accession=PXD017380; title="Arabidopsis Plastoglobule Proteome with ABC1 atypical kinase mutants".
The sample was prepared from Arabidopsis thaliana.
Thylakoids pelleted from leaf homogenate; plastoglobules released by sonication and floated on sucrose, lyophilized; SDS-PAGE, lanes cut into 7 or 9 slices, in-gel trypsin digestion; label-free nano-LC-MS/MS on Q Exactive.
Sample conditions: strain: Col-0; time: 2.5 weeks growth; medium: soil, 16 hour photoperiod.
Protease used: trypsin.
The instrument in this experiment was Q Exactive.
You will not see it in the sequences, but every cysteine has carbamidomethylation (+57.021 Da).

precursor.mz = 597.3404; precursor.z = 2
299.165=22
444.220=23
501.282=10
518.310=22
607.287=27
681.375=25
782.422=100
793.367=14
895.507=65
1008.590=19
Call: ANLLTYPFVR
Confidence: almost certain
Molecular formula: C57H88N14O14; Share of listed intensity explained: 74%; Bond coverage: 5 of 9; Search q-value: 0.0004; Termini: one end was not made by the enzyme; Order not fixed by the main ion series: A1-N2, P7-R10
What each peak is: 501.282 (y4-NH3) | 518.310 (y4) | 681.375 (y5) | 782.422 (y6) | 895.507 (y7) | 1008.590 (y8)